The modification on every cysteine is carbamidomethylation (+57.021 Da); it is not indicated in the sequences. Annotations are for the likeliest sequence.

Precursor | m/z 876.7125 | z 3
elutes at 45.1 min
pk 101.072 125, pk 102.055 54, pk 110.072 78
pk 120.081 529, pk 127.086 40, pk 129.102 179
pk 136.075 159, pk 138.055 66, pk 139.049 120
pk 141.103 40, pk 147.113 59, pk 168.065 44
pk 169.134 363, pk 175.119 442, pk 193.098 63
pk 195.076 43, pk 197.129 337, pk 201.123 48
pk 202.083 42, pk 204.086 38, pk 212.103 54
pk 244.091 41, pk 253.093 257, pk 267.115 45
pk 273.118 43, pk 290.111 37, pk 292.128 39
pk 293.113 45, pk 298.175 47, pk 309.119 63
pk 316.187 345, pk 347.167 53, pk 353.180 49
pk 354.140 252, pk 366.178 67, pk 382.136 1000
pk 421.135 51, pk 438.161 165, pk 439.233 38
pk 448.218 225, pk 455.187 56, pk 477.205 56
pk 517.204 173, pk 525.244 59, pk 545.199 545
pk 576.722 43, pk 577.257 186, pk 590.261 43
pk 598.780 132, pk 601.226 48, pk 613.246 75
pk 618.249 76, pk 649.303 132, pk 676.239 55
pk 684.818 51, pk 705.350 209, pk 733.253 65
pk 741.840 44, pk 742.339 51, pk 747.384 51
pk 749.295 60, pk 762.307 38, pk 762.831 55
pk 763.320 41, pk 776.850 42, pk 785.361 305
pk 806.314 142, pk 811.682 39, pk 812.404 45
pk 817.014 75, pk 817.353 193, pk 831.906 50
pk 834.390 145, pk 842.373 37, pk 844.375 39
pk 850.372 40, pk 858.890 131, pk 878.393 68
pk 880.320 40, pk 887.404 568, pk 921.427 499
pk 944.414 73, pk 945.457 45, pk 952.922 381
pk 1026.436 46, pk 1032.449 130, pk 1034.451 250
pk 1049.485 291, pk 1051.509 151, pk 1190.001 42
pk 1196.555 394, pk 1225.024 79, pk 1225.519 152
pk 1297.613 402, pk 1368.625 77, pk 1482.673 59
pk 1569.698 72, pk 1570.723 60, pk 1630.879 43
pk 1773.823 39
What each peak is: y1 at 175.119 | y3 at 347.167 | y4 at 448.218 | y5 at 577.257 | y6 at 705.350 | y6^2+ at 353.180 | y7 at 834.390 | y8 at 921.427 | y9 at 1049.485 | y9^2+ at 525.244 | y10 at 1196.555 | y10^2+ at 598.780 | y11 at 1297.613 | y11^2+ at 649.303 | y12 at 1368.625 | y12^2+ at 684.818 | y13 at 1482.673 | y13^2+ at 741.840 | y14 at 1569.698 | y14^2+ at 785.361 | y15^2+ at 858.890 | y16 at 1773.823 | y16^2+ at 887.404 | y17^2+ at 952.922 | y18^2+ at 1034.451 | b18^2+ at 1026.436 | y2-NH3 at 273.118 | y7-NH3 at 817.353 | y9-NH3 at 1032.449 | y10-NH3^2+ at 590.261 | y14-NH3^2+ at 776.850 | y15-NH3^2+ at 850.372 | y16-H2O^2+ at 878.393 | y17-NH3^2+ at 944.414 | a3 at 290.111 | internal SN at 202.083 | internal NE at 244.091 | internal GFS at 292.128 | internal EY at 293.113 | imm. Q at 101.072 | imm. E at 102.055 | imm. F at 120.081 | imm. Y at 136.075 | y13^2+ 13C at 742.339
Sequence: [+42.0106]-M[+15.9949]AGNEYMGFSNATFQSEKETGDR
Assignment confidence: moderate, 70%
Competing matches: [+42.0106]-MAGNEYM[+15.9949]GFSNATFQSEKETGDR [very weak, 15%]
Protein match: Glutaminase liver isoform, mitochondrial (GLS2, Q9UI32)
Residues: 298-320
Organism: Homo sapiens

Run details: Sample: Homo sapiens. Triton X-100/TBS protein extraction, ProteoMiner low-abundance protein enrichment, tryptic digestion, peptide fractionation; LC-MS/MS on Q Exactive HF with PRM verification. The sample: material: liver tissue; method: LC-MS/MS, Q Exactive HF. enzyme=trypsin. Fragmentation | HCD.